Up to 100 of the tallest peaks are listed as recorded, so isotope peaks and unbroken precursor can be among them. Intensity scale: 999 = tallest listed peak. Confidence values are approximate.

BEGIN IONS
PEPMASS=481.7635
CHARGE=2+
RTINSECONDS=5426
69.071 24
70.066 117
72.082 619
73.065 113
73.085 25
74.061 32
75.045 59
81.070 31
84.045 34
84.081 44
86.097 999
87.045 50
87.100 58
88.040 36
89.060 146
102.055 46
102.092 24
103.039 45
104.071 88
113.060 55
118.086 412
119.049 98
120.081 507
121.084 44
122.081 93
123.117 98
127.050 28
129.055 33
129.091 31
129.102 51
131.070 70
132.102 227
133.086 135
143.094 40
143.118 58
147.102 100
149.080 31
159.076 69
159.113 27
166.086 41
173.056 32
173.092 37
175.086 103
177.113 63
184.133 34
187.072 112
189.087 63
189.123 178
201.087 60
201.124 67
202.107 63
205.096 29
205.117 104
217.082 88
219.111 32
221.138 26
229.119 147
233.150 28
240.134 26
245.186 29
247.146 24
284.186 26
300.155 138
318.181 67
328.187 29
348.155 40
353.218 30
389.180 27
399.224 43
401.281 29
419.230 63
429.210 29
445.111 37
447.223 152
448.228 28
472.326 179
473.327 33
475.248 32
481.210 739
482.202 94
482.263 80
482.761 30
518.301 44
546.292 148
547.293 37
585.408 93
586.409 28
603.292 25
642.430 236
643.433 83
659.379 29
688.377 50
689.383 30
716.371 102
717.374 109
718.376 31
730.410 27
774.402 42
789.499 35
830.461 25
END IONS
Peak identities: 72.082 immonium V; 73.085 immonium V iso1; 84.045 immonium E-18; 86.097 immonium L/I; 87.100 immonium L/I iso1; 88.040 immonium D; 102.055 immonium E; 118.086 y1; 120.081 immonium F; 121.084 immonium F iso1; 159.076 internal DA-28; 173.092 internal EA-28; 187.072 internal DA; 189.123 y2; 201.087 internal EA; 201.124 a2; 219.111 internal AF; 229.119 b2; 247.146 internal FV; 300.155 b3; 318.181 internal AFV; 328.187 internal VID; 348.155 internal EAF; 399.224 y4-18; 419.230 a4; 429.210 b4-18; 447.223 b4; 448.228 b4 iso1; 518.301 a5; 546.292 b5; 547.293 b5 iso1; 659.379 b6; 774.402 b7
Match: VEAFVIDAV
Assignment confidence: confident, 99%
Formula: C45H71N9O14
Error: +0.4 ppm
Matched intensity: 47%
Bond coverage: 7 of 8
Organism: Homo sapiens
Residues whose order the peaks leave open: V1-E2

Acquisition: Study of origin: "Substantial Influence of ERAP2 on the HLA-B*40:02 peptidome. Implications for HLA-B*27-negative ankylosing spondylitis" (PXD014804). Species of origin: Homo sapiens. Sample conditions: strain: HMy2.C1R transfected with HLA-B*40:02; material: B lymphoblastoid cells; extract: HLA class I-bound peptides (W6/32 immunoaffinity, acid elution). The spectra come from peptides that were not subjected to protease digestion. Fragmentation by HCD; spectra measured on Q Exactive.